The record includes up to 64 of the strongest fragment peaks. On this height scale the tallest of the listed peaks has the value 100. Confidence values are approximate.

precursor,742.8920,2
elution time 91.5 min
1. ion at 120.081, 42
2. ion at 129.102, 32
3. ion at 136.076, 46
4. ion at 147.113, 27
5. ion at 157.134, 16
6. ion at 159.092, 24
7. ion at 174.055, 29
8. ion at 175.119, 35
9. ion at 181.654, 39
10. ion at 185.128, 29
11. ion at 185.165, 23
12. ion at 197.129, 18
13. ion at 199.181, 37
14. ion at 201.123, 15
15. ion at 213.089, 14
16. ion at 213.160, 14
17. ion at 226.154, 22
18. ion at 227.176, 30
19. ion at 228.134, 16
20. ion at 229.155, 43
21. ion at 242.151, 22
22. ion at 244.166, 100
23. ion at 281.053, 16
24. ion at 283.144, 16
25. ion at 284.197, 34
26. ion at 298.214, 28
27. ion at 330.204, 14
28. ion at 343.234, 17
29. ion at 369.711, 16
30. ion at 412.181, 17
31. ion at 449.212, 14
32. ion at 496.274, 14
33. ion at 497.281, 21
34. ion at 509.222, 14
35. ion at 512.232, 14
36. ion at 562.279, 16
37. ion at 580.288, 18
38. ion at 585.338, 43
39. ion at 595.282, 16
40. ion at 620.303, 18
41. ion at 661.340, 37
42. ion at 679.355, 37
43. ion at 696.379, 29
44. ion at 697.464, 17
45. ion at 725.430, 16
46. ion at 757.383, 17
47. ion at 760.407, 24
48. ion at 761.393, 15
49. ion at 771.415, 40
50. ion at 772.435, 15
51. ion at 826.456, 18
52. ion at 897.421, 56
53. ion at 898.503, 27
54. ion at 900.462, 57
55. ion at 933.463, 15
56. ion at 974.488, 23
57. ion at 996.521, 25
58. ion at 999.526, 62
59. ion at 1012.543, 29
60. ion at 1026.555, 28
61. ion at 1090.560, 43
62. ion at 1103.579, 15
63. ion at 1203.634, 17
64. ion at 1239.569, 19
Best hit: LGSEVVEWPVVDR - very likely
Elemental formula: C67H105N17O21
Monoisotopic mass: 1483.7671 Da
Precursor error: +1.6 ppm
Observed mass: 1483.769 Da
Order not shown by the fragments: L1-V5, V6-E7, P9-D12
Identified fragments:
175.119,y1
585.338,y5
771.415,y6
999.526,y8
159.092,imm(W)

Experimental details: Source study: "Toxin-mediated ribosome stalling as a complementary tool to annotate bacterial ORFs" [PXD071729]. The sample was sourced from Mycobacterium tuberculosis H37Rv. Digestion: trypsin. Mass spectrometer used: Orbitrap Eclipse.